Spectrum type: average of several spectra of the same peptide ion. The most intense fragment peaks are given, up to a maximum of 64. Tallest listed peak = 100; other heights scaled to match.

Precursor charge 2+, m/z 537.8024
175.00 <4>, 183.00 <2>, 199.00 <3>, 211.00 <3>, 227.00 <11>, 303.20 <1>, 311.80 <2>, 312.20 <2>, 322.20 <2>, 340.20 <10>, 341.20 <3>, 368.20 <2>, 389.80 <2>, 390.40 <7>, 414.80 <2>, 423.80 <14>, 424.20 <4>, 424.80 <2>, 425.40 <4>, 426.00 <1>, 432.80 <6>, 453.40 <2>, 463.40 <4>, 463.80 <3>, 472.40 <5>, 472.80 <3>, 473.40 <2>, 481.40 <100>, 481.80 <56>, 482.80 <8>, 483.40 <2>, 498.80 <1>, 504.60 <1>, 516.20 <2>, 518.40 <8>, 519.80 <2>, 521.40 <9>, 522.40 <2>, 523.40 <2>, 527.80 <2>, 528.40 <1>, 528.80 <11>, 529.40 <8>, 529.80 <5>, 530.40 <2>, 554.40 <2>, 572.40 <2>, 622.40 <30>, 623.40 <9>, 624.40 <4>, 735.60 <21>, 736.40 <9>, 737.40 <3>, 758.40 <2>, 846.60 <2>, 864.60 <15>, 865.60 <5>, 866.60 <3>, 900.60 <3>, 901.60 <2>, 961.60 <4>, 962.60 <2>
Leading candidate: IPEITMSKR [0.99]
Modifications: none
Chemical formula: C46H83N13O14S
Bonds covered: 7 of 8
Order taken from the database: S7-K8
Assignments: 390.40 is y3 +SKR; 521.40 is y4 +M; 622.40 is y5 +T; 735.60 is y6 +I; 864.60 is y7 +E; 432.80 is y7 2+; 961.60 is y8 +P; 481.40 is y8 2+; 340.20 is b3 +IPE; 453.40 is b4 +I; 900.60 is b8; 423.80 is y7-H2O 2+; 322.20 is b3-H2O; 425.40 is a4; 528.80 is precursor-H2O 2+; 522.40 is y4 M+1; 623.40 is y5 M+1; 736.40 is y6 M+1; 865.60 is y7 M+1; 901.60 is b8 M+1; 962.60 is y8 M+1

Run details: Sample from Danio rerio. Ion dissociation was performed by CID. Low-resolution MS/MS; allow 0.5 m/z on fragment masses.